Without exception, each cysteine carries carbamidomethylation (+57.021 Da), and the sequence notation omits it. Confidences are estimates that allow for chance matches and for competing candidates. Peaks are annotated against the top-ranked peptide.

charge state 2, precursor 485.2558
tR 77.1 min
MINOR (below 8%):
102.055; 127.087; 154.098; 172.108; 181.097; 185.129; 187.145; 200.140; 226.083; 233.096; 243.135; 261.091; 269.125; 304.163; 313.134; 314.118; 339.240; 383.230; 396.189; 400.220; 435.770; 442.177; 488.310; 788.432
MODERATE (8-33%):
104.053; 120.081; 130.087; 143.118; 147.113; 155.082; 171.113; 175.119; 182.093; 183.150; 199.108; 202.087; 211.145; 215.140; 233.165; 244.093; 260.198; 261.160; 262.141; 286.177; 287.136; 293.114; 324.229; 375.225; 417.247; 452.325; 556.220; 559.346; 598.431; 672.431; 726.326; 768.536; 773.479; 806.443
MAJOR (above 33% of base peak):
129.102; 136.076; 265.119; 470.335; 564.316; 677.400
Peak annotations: y1 +R at 175.119, y2 +E at 304.163, y3 +I at 417.247, y4 +F at 564.316, y5 +I at 677.400, y6 +E at 806.443, b2 +YE at 293.114, y2-NH3 at 287.136, y3-NH3 at 400.220, y6-H2O at 788.432, a2 at 265.119, E immonium at 102.055, F immonium at 120.081, Y immonium at 136.076
Top hit: YEIFIER, probability 0.99
Modifications: none; Calculated monoisotopic mass: 968.4967 Da; Backbone bonds with an ion: 6 of 6; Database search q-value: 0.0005; Species: Fusobacterium nucleatum; Neutral mass: 968.497 Da; Order not shown by the fragments: none

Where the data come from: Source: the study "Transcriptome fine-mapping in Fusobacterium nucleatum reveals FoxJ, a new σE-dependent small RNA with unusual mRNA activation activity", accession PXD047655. The sample was prepared from Fusobacterium nucleatum subsp. nucleatum ATCC 23726. Proteins were cut into peptides with trypsin. The mass spectrometer used was Orbitrap Fusion, with HCD as the fragmentation method.